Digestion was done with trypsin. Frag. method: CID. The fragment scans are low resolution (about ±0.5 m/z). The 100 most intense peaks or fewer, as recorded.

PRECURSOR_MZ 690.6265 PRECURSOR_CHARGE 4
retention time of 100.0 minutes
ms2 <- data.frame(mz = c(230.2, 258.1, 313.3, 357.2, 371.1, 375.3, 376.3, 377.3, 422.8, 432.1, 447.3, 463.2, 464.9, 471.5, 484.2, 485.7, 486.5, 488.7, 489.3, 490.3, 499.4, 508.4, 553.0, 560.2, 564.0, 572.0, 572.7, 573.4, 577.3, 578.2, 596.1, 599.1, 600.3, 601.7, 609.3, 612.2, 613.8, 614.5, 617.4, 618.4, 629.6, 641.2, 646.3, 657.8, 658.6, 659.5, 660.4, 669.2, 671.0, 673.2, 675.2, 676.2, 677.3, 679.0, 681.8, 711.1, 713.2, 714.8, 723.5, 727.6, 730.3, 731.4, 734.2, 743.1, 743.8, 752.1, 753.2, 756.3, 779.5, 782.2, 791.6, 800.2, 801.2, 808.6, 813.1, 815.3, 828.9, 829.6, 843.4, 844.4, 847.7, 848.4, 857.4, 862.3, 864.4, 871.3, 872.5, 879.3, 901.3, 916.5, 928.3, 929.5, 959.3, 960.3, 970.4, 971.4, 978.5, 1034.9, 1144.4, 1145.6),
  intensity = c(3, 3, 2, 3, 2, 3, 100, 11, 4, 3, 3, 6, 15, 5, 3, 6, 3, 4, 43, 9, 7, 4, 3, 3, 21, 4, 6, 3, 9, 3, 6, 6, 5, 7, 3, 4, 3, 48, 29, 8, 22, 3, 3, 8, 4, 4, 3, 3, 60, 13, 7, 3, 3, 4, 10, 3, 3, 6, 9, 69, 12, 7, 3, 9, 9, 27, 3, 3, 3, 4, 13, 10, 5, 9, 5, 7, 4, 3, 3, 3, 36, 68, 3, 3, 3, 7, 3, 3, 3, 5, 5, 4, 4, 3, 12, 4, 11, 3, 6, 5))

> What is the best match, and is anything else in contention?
{"(tmt)-QTLDQLSEIGQDVGQLLDNSK(tmt)": 0.99}

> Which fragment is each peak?
y(1) = 376.3, y(3) = 577.3, y(11)(2+) = 723.5, y(12)(2+) = 752.1, y(13)(2+) = 808.6, b(6)(2+) = 464.9, b(9)(2+) = 629.6, b(16)(2+) = 978.5, y(12)-H2O(2+) = 743.1, b(14)-H2O(2+) = 848.4, y(1) isotope = 377.3, y(3) isotope = 578.2

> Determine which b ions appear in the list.
b6, b9 and b16.

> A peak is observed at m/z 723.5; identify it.
It is y(11)(2+) at m/z 723.5: the last 11 residues (QDVGQLLDNSK), charge 2+.